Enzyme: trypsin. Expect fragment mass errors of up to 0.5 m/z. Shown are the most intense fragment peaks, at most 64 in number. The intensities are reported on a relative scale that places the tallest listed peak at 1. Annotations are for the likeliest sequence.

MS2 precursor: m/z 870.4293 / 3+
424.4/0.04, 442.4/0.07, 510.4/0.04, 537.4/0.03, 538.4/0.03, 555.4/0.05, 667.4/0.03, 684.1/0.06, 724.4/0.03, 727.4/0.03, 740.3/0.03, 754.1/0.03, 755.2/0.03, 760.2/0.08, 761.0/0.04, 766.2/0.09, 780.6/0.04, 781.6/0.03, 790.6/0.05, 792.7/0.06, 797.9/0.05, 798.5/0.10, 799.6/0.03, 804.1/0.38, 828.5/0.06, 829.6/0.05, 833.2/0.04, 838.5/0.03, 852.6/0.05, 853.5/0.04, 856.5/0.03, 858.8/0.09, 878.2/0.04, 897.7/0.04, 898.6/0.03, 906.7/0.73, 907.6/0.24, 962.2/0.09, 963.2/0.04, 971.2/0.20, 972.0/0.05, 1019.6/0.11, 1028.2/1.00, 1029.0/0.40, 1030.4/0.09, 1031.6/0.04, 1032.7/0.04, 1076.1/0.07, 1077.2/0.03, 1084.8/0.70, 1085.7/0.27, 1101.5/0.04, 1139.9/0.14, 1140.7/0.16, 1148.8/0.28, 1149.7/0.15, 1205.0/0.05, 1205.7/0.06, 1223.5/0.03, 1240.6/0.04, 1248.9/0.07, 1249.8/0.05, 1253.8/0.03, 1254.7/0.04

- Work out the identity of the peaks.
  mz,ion
727.4,y6+
828.5,y7+ +T
1030.4,y9+ +SD
1101.5,y10+ +A
684.1,y12++ +HQ
878.2,y15++ +PYQ
906.7,y16++ +G
971.2,y17++ +E
1028.2,y18++ +N
1084.8,y19++ +I
1148.8,y20++ +Q
766.2,y20+++
804.1,y21+++ +I
1248.9,y22++ +S
442.4,b4+
555.4,b5+ +I
798.5,b7+ +NE
755.2,b13++
790.6,b14++ +A
962.2,y17-H2O++
424.4,b4-H2O+
537.4,b5-H2O+
838.5,b8-NH3+
1139.9,y20-H2O++ or y20-NH3++
799.6,b7+ M+1
1031.6,y9+ M+1

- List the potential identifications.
  ISIQINEGPYQHQASDTAYQFAK
Certainty: 0.99

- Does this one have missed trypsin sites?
  Missed sites: 0.

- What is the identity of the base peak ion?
  m/z 1028.2 is due to y18++, that is, the last 18 residues (NEGPYQHQASDTAYQFAK), charge 2+.

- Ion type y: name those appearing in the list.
  y6, y7, y9, y10, y12, y15, y16, y17, y18, y19, y20, y21 and y22.

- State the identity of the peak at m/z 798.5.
  The peak at m/z 798.5 comes from b7+, that is, the first 7 residues (ISIQINE), charge 1+.